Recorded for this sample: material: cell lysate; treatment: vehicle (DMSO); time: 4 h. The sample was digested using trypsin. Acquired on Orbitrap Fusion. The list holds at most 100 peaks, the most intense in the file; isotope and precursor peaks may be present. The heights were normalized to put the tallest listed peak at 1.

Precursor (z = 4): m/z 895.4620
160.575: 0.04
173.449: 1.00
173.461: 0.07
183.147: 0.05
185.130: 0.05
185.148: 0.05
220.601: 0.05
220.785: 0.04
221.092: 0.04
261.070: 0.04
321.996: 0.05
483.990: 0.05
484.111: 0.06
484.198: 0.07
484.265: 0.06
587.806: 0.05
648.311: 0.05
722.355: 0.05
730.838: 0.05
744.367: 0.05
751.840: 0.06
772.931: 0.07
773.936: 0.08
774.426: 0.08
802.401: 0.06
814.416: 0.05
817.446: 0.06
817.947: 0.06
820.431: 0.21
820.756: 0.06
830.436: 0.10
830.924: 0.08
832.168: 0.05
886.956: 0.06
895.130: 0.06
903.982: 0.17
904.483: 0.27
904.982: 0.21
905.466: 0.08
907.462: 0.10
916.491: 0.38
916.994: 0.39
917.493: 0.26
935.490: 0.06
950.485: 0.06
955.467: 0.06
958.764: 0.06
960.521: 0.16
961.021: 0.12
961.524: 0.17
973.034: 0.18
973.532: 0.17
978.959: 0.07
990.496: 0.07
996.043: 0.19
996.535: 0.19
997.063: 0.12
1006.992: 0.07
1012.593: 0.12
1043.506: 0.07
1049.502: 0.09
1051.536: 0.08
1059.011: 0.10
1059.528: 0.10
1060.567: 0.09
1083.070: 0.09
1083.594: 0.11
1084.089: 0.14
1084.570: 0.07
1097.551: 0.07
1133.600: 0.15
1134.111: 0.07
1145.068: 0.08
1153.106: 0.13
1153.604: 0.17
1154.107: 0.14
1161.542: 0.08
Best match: ALEM[+15.9949]KSLEENLGEQAIFDFGQSLPVKEEVLAK [good, 90%]
Modified residues: oxidation on M4
Formula: C159H256N38O53S
Precursor error: -1.0 ppm
Explained intensity: 26%
Cleavages seen: 10 of 31
From protein: Pyruvate synthase (nifJ, C0D1Y1)
Species: [Clostridium] asparagiforme
Stretches of unproven order: A1-L2, E3-N10, G12-E13, F19-L23, P24-K32
What each peak is: 1012.59 [y9] | 772.93 [y14²⁺] | 830.44 [y15²⁺] | 903.98 [y16²⁺] | 960.52 [y17²⁺] | 996.04 [y18²⁺] | 1153.11 [y21²⁺] | 185.13 [b2] | 1161.54 [b10] | 730.84 [b13²⁺] | 886.96 [b16²⁺] | 904.48 [y16²⁺ M+1] | 904.98 [y16²⁺ M+2] | 961.02 [y17²⁺ M+1] | 961.52 [y17²⁺ M+2] | 1153.60 [y21²⁺ M+1] | 1154.11 [y21²⁺ M+2]